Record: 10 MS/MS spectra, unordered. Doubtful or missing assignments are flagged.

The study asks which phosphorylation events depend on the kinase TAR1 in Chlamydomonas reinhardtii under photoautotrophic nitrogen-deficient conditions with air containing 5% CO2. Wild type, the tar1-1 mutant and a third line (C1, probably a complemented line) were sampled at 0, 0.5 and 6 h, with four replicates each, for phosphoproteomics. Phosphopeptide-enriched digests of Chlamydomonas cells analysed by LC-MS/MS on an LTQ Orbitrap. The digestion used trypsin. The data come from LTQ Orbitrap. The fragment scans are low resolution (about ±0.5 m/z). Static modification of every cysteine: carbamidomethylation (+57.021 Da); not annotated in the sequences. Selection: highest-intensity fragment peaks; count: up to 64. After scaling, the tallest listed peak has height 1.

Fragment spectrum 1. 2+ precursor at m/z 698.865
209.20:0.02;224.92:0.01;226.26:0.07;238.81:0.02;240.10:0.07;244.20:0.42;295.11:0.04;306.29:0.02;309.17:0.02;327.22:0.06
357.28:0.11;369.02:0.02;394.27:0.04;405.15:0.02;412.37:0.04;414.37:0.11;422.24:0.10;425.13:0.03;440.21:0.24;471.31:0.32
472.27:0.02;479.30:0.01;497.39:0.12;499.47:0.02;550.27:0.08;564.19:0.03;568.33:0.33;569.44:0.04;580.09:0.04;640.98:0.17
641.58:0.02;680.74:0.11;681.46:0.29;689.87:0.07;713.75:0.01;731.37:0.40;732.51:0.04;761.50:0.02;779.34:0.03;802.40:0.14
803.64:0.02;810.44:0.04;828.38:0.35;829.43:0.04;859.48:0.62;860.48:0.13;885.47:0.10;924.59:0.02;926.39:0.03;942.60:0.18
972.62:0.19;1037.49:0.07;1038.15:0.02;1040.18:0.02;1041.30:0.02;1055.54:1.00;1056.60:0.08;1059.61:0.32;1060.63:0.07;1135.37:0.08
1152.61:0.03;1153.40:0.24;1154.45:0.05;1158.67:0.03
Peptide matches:
1) GT(+79.97)VSLGALFGGLPK (confidence 0.98)
Modified residues: phosphorylation on T2
Monoisotopic mass: 1395.7163 Da
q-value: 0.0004
Residues the ladder does not order: G1-T2, P13-K14
Assigned peaks:
- 240.10: b3-H3PO4
- 244.20: y2
- 327.22: b4-H3PO4
- 357.28: y3
- 414.37: y4
- 425.13: b4
- 440.21: b5-H3PO4
- 471.31: y5
- 472.27: y5 isotope
- 497.39: b6-H3PO4
- 568.33: b7-H3PO4
- 569.44: b7-H3PO4 isotope
- 580.09: y12++
- 681.46: b8-H3PO4
- 689.87: prec-H2O++
- 731.37: y7
- 732.51: y7 isotope
- 761.50: b8-H2O
- 779.34: b8
- 802.40: y8
- 828.38: b9-H3PO4
- 829.43: b9-H3PO4 isotope
- 859.48: y9
- 860.48: y9 isotope
- 885.47: b10-H3PO4
- 926.39: b9
- 942.60: b11-H3PO4
- 972.62: y10
- 1055.54: b12-H3PO4
- 1056.60: b12-H3PO4 isotope
- 1059.61: y11
- 1060.63: y11 isotope
- 1152.61: b13-H3PO4
- 1158.67: y12

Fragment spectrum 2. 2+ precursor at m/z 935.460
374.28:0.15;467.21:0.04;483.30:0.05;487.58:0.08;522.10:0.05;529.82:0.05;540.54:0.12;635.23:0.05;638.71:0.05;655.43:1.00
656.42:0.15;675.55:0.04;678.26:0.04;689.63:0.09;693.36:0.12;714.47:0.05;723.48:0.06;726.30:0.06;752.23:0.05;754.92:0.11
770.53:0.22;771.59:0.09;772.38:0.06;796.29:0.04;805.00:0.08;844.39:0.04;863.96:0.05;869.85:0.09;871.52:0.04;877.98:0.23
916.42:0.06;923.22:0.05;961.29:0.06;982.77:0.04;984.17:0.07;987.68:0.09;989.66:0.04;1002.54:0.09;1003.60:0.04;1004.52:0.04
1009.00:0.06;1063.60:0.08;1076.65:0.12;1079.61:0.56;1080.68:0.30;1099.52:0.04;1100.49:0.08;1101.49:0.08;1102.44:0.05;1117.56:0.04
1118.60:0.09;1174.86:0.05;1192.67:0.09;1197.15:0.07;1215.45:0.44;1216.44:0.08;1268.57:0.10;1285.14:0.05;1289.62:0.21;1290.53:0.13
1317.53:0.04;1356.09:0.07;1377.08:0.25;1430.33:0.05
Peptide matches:
1) YYSS(+79.97)PLPVLDPALAAGR (confidence 0.55)
2) YYS(+79.97)SPLPVLDPALAAGR (confidence 0.40)
Assigned peaks (best match):
- 374.28: y4
- 483.30: b4-H3PO4
- 487.58: y5
- 540.54: y11++
- 655.43: y7
- 656.42: y7 isotope
- 678.26: b5
- 693.36: b6-H3PO4
- 723.48: y15-H3PO4++
- 770.53: y8
- 771.59: y8 isotope
- 805.00: y16-H3PO4++
- 982.77: y10
- 987.68: b8
- 1002.54: b9-H3PO4
- 1003.60: b9-H3PO4 isotope
- 1079.61: y11
- 1080.68: y11 isotope
- 1100.49: b9
- 1117.56: b10-H3PO4
- 1192.67: y12
- 1215.45: b10
- 1216.44: b10 isotope
- 1289.62: y13
- 1290.53: y13 isotope

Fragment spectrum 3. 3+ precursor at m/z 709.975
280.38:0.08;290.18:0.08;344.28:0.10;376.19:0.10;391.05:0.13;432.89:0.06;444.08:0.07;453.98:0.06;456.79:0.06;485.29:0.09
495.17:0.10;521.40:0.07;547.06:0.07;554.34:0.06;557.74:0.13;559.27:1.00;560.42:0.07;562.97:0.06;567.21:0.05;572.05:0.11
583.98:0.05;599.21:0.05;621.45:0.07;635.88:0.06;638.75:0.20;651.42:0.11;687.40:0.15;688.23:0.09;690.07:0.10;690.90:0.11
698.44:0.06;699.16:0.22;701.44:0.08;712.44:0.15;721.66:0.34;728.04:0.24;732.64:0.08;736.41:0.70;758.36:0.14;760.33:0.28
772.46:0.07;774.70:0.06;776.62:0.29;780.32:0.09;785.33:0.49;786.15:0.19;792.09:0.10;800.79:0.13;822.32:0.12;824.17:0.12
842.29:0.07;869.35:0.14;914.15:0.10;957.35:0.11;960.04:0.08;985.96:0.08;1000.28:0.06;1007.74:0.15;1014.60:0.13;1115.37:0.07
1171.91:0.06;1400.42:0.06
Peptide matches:
1) LTS(+79.97)M(+15.99)GSGQQQQQAQPATDR (confidence 0.50)
2) LTSM(+15.99)GS(+79.97)GQQQQQAQPATDR (confidence 0.35)
3) LT(+79.97)SM(+15.99)GSGQQQQQAQPATDR (confidence 0.15)
Assigned peaks (best match):
- 280.38: y5++
- 290.18: y2
- 344.28: y6++
- 391.05: y3
- 557.74: b10++
- 559.27: y5
- 560.42: y5 isotope
- 562.97: y10-H2O++
- 572.05: y10++
- 635.88: y11++
- 687.40: y6
- 690.90: y12-H2O++
- 712.44: b13-H2O++
- 721.66: b13++
- 736.41: b14-H3PO4++
- 758.36: y7
- 760.33: b8-H3PO4
- 785.33: b14++
- 800.79: y15++
- 869.35: b16++ or y8-NH3
- 957.35: y17++
- 1007.74: y18++
- 1014.60: y9

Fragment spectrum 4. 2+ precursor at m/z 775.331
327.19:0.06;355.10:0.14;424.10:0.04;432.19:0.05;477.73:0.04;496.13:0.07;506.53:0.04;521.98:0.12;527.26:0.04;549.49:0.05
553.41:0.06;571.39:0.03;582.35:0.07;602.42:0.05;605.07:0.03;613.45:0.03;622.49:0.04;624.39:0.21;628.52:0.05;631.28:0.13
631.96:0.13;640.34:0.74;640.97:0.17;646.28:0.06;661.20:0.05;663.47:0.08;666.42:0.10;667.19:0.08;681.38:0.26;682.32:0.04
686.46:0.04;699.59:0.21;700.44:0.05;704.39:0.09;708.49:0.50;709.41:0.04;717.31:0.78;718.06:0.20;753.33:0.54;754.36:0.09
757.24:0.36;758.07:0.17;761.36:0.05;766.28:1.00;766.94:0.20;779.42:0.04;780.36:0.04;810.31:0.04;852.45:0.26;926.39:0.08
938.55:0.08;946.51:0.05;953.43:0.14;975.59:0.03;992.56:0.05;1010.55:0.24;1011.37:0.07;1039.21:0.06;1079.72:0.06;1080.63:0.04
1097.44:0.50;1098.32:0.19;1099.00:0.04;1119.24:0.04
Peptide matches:
1) ATS(+79.97)LSGTVEQM(+15.99)SSR (confidence 0.70)
2) AT(+79.97)SLSGTVEQM(+15.99)SSR (confidence 0.25)
Assigned peaks (best match):
- 355.10: b4-H3PO4
- 496.13: y4
- 624.39: y5
- 640.34: y12-H3PO4++
- 753.33: y6
- 754.36: y6 isotope
- 766.28: prec-H2O++
- 779.42: b8-H2O
- 852.45: y7
- 926.39: b9
- 953.43: y8
- 992.56: y9-H2O
- 1010.55: y9
- 1011.37: y9 isotope
- 1097.44: y10
- 1098.32: y10 isotope

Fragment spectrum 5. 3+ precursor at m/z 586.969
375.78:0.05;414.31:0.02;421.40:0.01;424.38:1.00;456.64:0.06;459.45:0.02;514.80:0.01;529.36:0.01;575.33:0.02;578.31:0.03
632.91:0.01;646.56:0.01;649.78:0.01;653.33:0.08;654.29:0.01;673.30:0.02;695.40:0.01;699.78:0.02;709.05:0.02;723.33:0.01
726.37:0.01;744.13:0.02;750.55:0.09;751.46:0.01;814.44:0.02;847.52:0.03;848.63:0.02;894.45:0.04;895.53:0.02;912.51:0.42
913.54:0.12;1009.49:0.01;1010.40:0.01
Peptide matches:
1) LPT(+79.97)PPSAPAPPPAAAAPR (confidence 0.45)
2) LPTPPS(+79.97)APAPPPAAAAPR (confidence 0.40)
Assigned peaks (best match):
- 375.78: y8++
- 424.38: y9++
- 578.31: y13-H2O++
- 653.33: y7
- 654.29: y7 isotope
- 750.55: y8
- 751.46: y8 isotope
- 814.44: b9-H3PO4
- 847.52: y9
- 848.63: y9 isotope
- 894.45: b9-H2O
- 895.53: b9-H2O isotope
- 912.51: b9
- 913.54: b9 isotope

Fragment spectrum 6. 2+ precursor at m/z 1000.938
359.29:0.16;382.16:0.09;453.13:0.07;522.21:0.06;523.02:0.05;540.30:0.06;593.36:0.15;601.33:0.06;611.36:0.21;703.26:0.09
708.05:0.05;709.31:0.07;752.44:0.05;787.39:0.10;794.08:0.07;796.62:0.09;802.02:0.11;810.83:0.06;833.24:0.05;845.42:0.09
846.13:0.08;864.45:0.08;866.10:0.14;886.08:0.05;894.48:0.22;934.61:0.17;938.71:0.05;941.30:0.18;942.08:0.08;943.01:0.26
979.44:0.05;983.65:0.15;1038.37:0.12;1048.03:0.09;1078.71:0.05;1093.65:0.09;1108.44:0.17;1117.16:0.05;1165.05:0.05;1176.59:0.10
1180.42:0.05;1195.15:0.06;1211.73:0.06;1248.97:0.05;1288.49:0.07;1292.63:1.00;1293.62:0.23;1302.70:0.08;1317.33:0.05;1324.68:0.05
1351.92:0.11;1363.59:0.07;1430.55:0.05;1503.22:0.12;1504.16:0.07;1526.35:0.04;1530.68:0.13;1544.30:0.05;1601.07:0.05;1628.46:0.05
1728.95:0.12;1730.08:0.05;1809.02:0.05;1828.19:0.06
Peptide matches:
1) AAASVAS(+79.97)APSS(+79.97)PGGELEALR (confidence 0.80)
2) AAAS(+79.97)VASAPSS(+79.97)PGGELEALR (confidence 0.15)
Assigned peaks (best match):
- 359.29: y3
- 382.16: b5-H2O
- 453.13: b6-H2O
- 540.30: b7-H3PO4
- 601.33: y5
- 611.36: b8-H3PO4
- 709.31: b8
- 752.44: y15-H3PO4++
- 787.39: y7
- 845.42: y17-H3PO4++
- 894.48: y17++
- 941.30: y9
- 1108.44: y10
- 1292.63: y12
- 1293.62: y12 isotope
- 1302.70: b15-H3PO4
- 1363.59: y13
- 1530.68: y14
- 1728.95: b19-H3PO4
- 1730.08: b19-H3PO4 isotope

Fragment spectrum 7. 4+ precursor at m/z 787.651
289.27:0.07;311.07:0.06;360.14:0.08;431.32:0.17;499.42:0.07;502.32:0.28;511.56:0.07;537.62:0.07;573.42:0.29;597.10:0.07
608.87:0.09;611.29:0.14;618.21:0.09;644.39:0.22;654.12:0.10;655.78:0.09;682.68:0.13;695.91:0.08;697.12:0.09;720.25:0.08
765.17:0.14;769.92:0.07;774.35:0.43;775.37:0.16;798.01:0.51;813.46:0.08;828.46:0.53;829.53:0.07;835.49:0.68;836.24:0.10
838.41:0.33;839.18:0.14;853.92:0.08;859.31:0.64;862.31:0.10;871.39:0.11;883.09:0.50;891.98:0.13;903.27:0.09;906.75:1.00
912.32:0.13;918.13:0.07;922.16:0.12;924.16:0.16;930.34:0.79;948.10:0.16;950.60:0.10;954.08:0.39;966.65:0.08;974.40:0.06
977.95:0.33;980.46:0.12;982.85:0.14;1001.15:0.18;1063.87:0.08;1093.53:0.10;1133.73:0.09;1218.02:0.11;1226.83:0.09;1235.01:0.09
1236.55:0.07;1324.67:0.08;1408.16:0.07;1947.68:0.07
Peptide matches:
1) T(+79.97)GSGTLPVSAAAAAAQQIM(+15.99)AAQQVAIAAAAAAAK (confidence 0.40)
2) TGS(+79.97)GTLPVSAAAAAAQQIM(+15.99)AAQQVAIAAAAAAAK (confidence 0.30)
3) TGSGT(+79.97)LPVSAAAAAAQQIM(+15.99)AAQQVAIAAAAAAAK (confidence 0.15)
Assigned peaks (best match):
- 289.27: y3
- 360.14: y4
- 431.32: y5
- 499.42: b6-H3PO4
- 502.32: y6
- 573.42: y7
- 644.39: y8
- 828.46: y10
- 838.41: b18++
- 862.31: b9-H2O
- 912.32: b19++
- 982.85: b21++
- 1063.87: y23++
- 1093.53: b12

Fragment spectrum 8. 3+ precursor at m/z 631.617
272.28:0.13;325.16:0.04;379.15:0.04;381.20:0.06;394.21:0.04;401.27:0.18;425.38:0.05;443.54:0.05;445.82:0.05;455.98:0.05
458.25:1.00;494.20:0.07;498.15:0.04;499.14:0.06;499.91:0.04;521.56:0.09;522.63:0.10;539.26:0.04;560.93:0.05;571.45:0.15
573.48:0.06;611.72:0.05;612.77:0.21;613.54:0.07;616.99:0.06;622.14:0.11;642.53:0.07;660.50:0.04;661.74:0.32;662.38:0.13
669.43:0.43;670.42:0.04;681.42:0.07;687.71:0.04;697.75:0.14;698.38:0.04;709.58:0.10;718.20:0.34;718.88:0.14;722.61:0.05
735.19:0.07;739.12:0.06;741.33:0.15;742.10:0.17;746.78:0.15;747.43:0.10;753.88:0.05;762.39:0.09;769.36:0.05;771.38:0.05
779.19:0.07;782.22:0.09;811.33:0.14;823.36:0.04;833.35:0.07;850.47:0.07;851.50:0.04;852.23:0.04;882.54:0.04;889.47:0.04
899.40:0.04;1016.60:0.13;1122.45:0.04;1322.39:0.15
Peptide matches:
1) SELGS(+79.97)PGAGASGAEALGEPR (confidence 0.95)
Modified residues: phosphorylation on S5
Monoisotopic mass: 1891.8313 Da
Residues the ladder does not order: S1-L3, S5-P6, G7-A8, G9-S11, G12-A13, P19-R20
Assigned peaks:
- 272.28: y2
- 401.27: y3
- 458.25: y4
- 571.45: y5
- 612.77: b15-H3PO4++ or y14-H2O++
- 622.14: y14++
- 642.53: y6
- 661.74: b15++
- 669.43: b16-H3PO4++
- 681.42: b8-H3PO4
- 697.75: b17-H3PO4++
- 709.58: b16-H2O++
- 718.20: b16++
- 746.78: b17++
- 753.88: y16++
- 762.39: b18-H3PO4++
- 771.38: y7
- 779.19: b8
- 782.22: y17++
- 811.33: b18++ or b19-H3PO4++
- 882.54: y9-NH3
- 889.47: b10-H2O
- 899.40: y9
- 1122.45: b13
- 1322.39: b15

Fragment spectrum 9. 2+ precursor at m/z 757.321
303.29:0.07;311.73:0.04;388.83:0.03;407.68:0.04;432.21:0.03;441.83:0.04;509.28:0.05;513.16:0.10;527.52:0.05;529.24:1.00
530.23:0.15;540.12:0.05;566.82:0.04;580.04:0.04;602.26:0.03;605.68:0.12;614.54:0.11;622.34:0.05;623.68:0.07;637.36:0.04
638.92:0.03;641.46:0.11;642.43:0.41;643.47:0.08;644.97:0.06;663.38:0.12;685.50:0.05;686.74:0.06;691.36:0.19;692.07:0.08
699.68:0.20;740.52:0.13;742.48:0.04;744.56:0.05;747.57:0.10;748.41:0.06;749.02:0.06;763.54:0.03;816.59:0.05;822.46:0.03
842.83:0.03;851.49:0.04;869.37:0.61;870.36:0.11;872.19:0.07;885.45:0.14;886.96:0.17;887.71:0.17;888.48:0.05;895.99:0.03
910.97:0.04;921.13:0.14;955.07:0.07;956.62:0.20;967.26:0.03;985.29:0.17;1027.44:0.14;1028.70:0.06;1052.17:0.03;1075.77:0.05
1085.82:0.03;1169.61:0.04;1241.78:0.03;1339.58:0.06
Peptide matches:
1) STS(+79.97)MAAQDLPEQR (confidence 0.65)
2) S(+79.97)TSMAAQDLPEQR (confidence 0.25)
3) ST(+79.97)SMAAQDLPEQR (confidence 0.10)
Assigned peaks (best match):
- 303.29: y2
- 432.21: y3
- 529.24: y4
- 540.12: b5-H2O
- 614.54: y11-H3PO4++
- 642.43: y5
- 643.47: y5 isotope
- 663.38: y11++
- 872.19: b8
- 885.45: y7
- 956.62: y8
- 967.26: b9-H2O
- 985.29: b9
- 1027.44: y9
- 1339.58: b12

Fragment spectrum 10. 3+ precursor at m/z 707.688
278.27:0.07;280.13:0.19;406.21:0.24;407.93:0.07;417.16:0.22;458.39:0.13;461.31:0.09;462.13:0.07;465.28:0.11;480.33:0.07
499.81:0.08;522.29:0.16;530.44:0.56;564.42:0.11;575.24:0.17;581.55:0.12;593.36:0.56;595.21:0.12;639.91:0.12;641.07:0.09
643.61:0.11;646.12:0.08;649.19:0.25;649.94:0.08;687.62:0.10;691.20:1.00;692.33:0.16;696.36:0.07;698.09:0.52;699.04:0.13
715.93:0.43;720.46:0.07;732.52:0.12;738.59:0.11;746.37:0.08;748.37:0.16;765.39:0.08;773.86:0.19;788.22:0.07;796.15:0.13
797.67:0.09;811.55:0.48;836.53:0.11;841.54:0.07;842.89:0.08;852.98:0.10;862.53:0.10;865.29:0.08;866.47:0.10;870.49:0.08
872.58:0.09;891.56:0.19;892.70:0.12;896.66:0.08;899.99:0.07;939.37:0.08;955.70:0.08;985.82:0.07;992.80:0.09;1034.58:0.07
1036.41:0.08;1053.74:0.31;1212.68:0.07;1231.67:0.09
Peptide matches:
1) ITS(+79.97)PLVS(+79.97)PLNQPAILNQR (confidence 0.85)
2) IT(+79.97)SPLVS(+79.97)PLNQPAILNQR (confidence 0.15)
Modified residues: phosphorylation on S3 and phosphorylation on S7
Monoisotopic mass: 2120.0432 Da
Residues the ladder does not order: I1-S3, P4-L5, S7-L9, P12-A13, N16-R18
Assigned peaks (best match):
- 417.16: y3
- 530.44: y4
- 593.36: b6-H3PO4
- 643.61: y5
- 691.20: b13-H3PO4++ or b6
- 715.93: y12++
- 765.39: y13++
- 811.55: y7
- 852.98: b15++
- 870.49: y15++
- 939.37: y8
- 955.70: y17-H3PO4++
- 1053.74: y9
- 1212.68: b11-H3PO4